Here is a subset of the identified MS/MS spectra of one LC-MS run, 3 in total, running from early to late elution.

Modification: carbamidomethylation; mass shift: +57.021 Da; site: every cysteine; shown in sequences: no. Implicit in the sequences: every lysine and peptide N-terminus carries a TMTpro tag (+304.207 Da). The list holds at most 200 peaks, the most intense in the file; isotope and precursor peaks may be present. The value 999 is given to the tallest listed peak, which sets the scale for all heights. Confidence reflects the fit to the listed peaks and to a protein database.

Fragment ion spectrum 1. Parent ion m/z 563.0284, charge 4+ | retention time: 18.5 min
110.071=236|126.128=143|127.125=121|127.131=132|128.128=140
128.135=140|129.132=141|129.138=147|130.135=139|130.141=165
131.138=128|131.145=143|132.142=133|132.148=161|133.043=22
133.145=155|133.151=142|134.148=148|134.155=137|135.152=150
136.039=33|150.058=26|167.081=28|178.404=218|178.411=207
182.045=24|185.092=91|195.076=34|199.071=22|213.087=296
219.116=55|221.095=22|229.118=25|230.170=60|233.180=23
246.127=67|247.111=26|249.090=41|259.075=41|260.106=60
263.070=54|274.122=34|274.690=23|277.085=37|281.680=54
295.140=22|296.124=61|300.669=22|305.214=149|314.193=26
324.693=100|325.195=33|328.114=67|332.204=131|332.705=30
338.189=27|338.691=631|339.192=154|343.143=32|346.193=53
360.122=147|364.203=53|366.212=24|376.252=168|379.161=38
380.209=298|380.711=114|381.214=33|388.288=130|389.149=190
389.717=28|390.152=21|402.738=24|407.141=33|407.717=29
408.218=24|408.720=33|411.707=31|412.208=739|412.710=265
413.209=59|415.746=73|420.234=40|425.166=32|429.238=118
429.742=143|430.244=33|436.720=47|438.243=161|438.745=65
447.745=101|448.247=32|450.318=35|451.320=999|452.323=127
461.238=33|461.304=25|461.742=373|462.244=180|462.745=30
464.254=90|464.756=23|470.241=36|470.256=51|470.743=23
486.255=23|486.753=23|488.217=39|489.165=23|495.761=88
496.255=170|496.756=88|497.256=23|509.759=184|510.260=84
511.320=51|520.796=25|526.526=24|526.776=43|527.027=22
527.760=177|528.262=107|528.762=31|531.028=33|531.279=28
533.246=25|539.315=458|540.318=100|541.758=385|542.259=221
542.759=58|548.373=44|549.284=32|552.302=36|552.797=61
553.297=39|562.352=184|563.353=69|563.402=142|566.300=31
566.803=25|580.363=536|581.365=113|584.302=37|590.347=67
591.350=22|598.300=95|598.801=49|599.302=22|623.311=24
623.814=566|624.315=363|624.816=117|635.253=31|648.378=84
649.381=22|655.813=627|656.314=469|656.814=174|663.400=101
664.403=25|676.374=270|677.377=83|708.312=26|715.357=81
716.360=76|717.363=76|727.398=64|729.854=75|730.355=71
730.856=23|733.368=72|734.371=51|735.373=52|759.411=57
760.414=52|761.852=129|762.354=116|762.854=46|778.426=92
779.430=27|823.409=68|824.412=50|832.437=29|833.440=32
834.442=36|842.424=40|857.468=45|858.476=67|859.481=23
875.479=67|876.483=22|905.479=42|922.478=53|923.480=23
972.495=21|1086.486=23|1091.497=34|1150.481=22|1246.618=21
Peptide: AYHM(+15.99)VCLDPDM(+15.99)EK (secure)
Chemical formula: C84[13C]14H155N19[15N]4O30S3; Theoretical neutral mass: 2248.0823 Da; Mass error: +1.0 ppm; Taxon: Homo sapiens; Stretches of unproven order: none
Annotation: Imm-H 110.071 | reporter 126.128 | reporter 127.125 | reporter 127.131 | reporter 128.128 | reporter 128.135 | reporter 129.132 | reporter 129.138 | reporter 130.135 | reporter 130.141 | reporter 131.138 | reporter 131.145 | reporter 132.142 | reporter 132.148 | Imm-C(cam) 133.043 | reporter 133.145 | reporter 133.151 | reporter 134.148 | reporter 134.155 | reporter 135.152 | internal DP-CO 185.092 | internal DP 213.087 | internal M(+15.99)V-CO 219.116 | internal LD 229.118 | internal CL-CO 246.127 | internal M(+15.99)V 247.111 | internal M(+15.99)E-CO 249.090 | internal M(+15.99)E-H2O 259.075 | internal VC 260.106 | internal DM(+15.99) 263.070 | internal CL 274.122 | internal M(+15.99)E 277.085 | y2-H2O++ 281.680 | whole tag 305.214 | internal DPD 328.114 | y3-CH4SO++ 332.204 | y3-CH4SO++ iso1 332.705 | b3++ 338.691 | b3++ iso1 339.192 | internal PDM(+15.99) 360.122 | y3++ 364.203 | b1 376.252 | internal CLD 389.149 | internal CLD iso1 390.152 | internal M(+15.99)VC 407.141 | b4++ 412.208 | b4++ iso1 412.710 | b4++ iso2 413.209 | y5-CH4SO++ 438.243 | y5-CH4SO++ iso1 438.745 | y1 451.320 | y1 iso1 452.323 | y5-H2O++ 461.238 | b5++ 461.742 | b5++ iso1 462.244 | b5++ iso2 462.745 | y5++ 470.241 | y5++ iso1 470.743 | internal VCLD 488.217 | internal PDM(+15.99)E 489.165 | a2 511.320 | y6++ 527.760 | y6++ iso1 528.262 | y6++ iso2 528.762 | b2 539.315 | b2 iso1 540.318 | b6++ 541.758 | b6++ iso1 542.259 | b6++ iso2 542.759 | y7-CH4SO++ 552.302 | y2-H2O 562.352 | y2-H2O iso1 563.353 | y2 580.363 | y2 iso1 581.365 | y7++ 584.302 | b7++ 598.300 | b7++ iso1 598.801 | b7++ iso2 599.302 | a3 648.378 | a3 iso1 649.381 | b8++ 655.813 | b8++ iso1 656.314 | b8++ iso2 656.814 | y3-CH4SO 663.400 | y3-CH4SO iso1 664.403 | b3 676.374 | b3 iso1 677.377 | y3 727.398 | b4-CH4SO 759.411 | b4-CH4SO iso1 760.414 | b10++ 761.852 | b10++ iso1 762.354 | b10++ iso2 762.854 | y4-CH4SO 778.426 | y4-CH4SO iso1 779.430 | b4 823.409 | y4-H2O 824.412 | y4 842.424 | b5-CH4SO 858.476 | b5-CH4SO iso1 859.481 | y5-CH4SO 875.479 | y5-CH4SO iso1 876.483 | b5 922.478 | b5 iso1 923.480 | b8-CH4SO 1246.618

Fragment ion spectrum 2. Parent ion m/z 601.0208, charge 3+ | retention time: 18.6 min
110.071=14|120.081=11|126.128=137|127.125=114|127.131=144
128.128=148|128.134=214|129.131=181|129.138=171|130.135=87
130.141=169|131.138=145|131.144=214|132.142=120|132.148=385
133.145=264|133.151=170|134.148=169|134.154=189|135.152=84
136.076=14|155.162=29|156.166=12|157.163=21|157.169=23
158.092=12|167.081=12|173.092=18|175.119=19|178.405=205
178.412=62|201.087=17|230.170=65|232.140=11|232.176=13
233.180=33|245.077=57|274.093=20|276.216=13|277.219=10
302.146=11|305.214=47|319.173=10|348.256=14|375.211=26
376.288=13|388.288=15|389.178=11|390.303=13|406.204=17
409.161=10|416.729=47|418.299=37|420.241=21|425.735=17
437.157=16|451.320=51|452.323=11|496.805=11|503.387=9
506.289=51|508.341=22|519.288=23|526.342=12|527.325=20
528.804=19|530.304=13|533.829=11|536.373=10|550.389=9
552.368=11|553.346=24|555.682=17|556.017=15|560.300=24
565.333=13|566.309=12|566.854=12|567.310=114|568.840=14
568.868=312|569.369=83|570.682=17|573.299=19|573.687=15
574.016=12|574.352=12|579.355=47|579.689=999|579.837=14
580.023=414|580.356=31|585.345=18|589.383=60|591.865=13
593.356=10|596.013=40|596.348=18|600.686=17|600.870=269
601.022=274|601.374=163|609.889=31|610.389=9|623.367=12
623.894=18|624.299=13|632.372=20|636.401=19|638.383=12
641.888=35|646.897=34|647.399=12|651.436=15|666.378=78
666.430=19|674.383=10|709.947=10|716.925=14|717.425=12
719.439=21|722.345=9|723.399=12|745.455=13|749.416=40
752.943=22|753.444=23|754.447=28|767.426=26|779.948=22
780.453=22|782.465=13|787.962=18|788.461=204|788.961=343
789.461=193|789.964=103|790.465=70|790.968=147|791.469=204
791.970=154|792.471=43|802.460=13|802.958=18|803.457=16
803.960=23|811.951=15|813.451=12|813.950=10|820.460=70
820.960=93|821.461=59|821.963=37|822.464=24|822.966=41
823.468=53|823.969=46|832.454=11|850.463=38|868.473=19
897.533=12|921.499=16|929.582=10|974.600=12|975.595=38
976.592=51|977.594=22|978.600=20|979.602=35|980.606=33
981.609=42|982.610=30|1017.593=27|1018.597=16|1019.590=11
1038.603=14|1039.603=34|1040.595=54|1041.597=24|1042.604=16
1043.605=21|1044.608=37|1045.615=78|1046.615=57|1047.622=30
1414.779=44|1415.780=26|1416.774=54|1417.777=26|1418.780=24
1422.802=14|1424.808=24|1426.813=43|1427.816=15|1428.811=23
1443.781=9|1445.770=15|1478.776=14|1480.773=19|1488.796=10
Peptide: GM(+15.99)DKILLSSGR (probable)
Chemical formula: C65[13C]14H139N17[15N]4O23S; Theoretical neutral mass: 1800.0424 Da; Mass error: -1.0 ppm; Taxon: Homo sapiens; Stretches of unproven order: G1-M2
Annotation: reporter 126.128 | reporter 127.125 | reporter 127.131 | reporter 128.128 | reporter 128.134 | reporter 129.131 | reporter 129.138 | reporter 130.135 | reporter 130.141 | reporter 131.138 | reporter 131.144 | reporter 132.142 | reporter 132.148 | reporter 133.145 | reporter 133.151 | reporter 134.148 | reporter 134.154 | reporter 135.152 | y1-NH3 158.092 | y1 175.119 | y2 232.140 | y3-NH3 302.146 | whole tag 305.214 | y3 319.173 | y4-NH3 389.178 | y4 406.204 | y5 519.288 | b4++ 528.804 | b3-CH4SO 560.300 | prec-CH4SO+++ 579.689 | prec-CH4SO+++ iso1 580.023 | prec-CH4SO+++ iso2 580.356 | b5++ 585.345 | y8++ 589.383 | prec+++ 601.022 | b3 624.299 | y6 632.372 | y9-NH3++ 638.383 | b6++ 641.888 | y9++ 646.897 | y9++ iso1 647.399 | y7 745.455 | y10-NH3 1422.802

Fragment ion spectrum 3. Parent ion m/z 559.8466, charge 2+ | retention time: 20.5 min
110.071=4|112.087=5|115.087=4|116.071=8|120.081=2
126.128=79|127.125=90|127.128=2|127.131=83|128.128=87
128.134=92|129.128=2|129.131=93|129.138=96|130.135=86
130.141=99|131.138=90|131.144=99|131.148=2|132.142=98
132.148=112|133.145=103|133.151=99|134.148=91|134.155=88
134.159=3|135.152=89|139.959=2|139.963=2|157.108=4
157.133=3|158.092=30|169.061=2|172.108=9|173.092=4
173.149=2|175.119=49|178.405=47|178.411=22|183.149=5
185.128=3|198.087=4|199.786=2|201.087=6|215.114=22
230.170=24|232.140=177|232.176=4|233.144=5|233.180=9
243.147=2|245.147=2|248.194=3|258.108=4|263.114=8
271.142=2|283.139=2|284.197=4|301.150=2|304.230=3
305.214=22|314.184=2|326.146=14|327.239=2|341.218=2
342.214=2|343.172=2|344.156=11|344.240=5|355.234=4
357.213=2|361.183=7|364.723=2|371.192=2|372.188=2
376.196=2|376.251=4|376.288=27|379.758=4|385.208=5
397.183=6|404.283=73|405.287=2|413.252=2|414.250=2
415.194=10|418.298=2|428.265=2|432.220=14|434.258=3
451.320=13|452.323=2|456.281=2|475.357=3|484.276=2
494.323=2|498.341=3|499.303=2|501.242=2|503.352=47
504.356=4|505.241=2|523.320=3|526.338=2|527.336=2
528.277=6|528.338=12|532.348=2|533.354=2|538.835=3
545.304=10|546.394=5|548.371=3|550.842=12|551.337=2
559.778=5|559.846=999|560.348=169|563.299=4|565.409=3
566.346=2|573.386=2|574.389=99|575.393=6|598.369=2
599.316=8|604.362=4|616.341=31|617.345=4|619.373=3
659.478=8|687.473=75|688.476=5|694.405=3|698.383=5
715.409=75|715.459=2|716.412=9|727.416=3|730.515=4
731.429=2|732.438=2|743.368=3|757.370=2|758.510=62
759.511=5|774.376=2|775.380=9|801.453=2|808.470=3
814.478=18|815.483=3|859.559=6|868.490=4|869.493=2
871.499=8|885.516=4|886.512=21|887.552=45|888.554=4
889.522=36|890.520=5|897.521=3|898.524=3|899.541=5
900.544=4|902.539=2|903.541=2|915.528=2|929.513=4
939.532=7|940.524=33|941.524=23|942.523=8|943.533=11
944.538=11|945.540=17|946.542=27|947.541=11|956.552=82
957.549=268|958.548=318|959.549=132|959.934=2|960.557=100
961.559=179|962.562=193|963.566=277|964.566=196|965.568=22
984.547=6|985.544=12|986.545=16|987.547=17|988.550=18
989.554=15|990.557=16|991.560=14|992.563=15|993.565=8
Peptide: VVALAEGR (secure)
Chemical formula: C43[13C]7H88N12[15N]2O14; Theoretical neutral mass: 1117.6780 Da; Mass error: +0.6 ppm; Taxon: Homo sapiens; Stretches of unproven order: none
Annotation: Imm-R-NH3 112.087 | reporter 126.128 | reporter 127.125 | reporter 127.128 | reporter 127.131 | reporter 128.128 | reporter 128.134 | reporter 129.128 | reporter 129.131 | reporter 129.138 | reporter 130.135 | reporter 130.141 | reporter 131.138 | reporter 131.144 | reporter 131.148 | reporter 132.142 | reporter 132.148 | reporter 133.145 | reporter 133.151 | reporter 134.148 | reporter 134.155 | reporter 134.159 | reporter 135.152 | y1-H2O 157.108 | y1-NH3 158.092 | y1 175.119 | y2-NH3 215.114 | y2 232.140 | y2 iso1 233.144 | internal AEG 258.108 | internal VAL 284.197 | whole tag 305.214 | y3-H2O 343.172 | y3-NH3 344.156 | internal VALA 355.234 | y3 361.183 | internal LAEG 371.192 | a1 376.288 | internal ALAE 385.208 | b1 404.283 | b1 iso1 405.287 | y4-NH3 415.194 | y4 432.220 | a2 475.357 | b2 503.352 | b2 iso1 504.356 | y5-NH3 528.277 | y5 545.304 | a3 546.394 | prec-H2O++ 550.842 | prec-NH3++ 551.337 | prec++ 559.846 | prec++ iso1 560.348 | b3 574.389 | b3 iso1 575.393 | y6-NH3 599.316 | y6 616.341 | y6 iso1 617.345 | a4 659.478 | b4 687.473 | b4 iso1 688.476 | y7-NH3 698.383 | y7 715.409 | y7 iso1 716.412 | a5 730.515 | b5 758.510 | b5 iso1 759.511 | a6 859.559 | b6 887.552 | b6 iso1 888.554

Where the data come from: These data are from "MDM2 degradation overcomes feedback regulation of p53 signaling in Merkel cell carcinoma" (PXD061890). The sample was sourced from Homo sapiens. Protease used: trypsin. Acquisition details: instrument Orbitrap Fusion Lumos, fragmentation HCD.